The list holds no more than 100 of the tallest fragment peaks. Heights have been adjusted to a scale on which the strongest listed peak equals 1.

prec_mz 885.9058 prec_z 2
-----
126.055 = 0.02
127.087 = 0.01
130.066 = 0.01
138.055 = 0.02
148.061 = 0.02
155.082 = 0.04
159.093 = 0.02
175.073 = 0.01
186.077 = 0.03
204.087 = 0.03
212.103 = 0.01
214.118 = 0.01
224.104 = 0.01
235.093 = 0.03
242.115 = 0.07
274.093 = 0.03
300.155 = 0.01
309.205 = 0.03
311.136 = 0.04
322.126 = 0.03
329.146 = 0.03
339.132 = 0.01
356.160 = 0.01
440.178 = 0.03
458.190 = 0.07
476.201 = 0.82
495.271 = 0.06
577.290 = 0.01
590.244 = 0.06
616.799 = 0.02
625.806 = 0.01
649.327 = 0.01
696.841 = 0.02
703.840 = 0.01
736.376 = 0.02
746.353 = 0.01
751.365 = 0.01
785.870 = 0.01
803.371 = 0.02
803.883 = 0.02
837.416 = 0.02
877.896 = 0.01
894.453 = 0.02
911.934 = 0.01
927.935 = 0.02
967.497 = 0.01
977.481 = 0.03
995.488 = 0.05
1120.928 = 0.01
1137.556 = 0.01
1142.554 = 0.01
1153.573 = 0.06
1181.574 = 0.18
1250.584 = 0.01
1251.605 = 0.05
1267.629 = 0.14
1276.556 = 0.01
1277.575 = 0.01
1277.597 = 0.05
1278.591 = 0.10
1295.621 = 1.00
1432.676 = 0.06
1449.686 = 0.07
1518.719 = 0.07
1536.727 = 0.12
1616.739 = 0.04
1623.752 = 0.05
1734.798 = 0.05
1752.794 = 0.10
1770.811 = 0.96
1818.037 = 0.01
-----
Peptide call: PGSPRPGSTGTWNPGSSE (0.99)
Mods: none | Calculated monoisotopic mass: 1769.7969 Da | Error: +0.1 ppm | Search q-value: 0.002 | Protein: Fibrinogen alpha chain (FGA, P02671) | Protein positions: 349-366 | Species: Homo sapiens | Measured neutral mass: 1769.797 Da
Interpreted peaks: a2 (127.087); y1 (148.061); b2 (155.082); imm W (159.093); int SS (175.073); int NP (212.103); a3 (214.118); b3-H2O (224.104); y2 (235.093); b3 (242.115); y3 (322.126); int PGSS (329.146); int NPGS (356.160); y5-H2O (458.190); y5 (476.201); b5 (495.271); y6 (590.244); b14++ (696.841); b8 (736.376); b17-H2O++ (803.371); b10 (894.453); a11 (967.497); b11-H2O (977.481); b11 (995.488); a12 (1153.573); b12 (1181.574); a13 (1267.629); y13 (1276.556); b13-H2O (1277.597); b13-NH3 (1278.591); b13 (1295.621); b15-NH3 (1432.676); b15 (1449.686); b16-H2O (1518.719); b16 (1536.727); y16 (1616.739); b17 (1623.752); precursor (1770.811)

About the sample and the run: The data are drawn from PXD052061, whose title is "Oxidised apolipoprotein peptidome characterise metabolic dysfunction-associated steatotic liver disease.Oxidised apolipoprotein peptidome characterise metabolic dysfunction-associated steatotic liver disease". Taxonomy: Homo sapiens. Recorded for this sample: material: serum. Undigested sample; no protease applied. For these measurements the instrument was Q Exactive.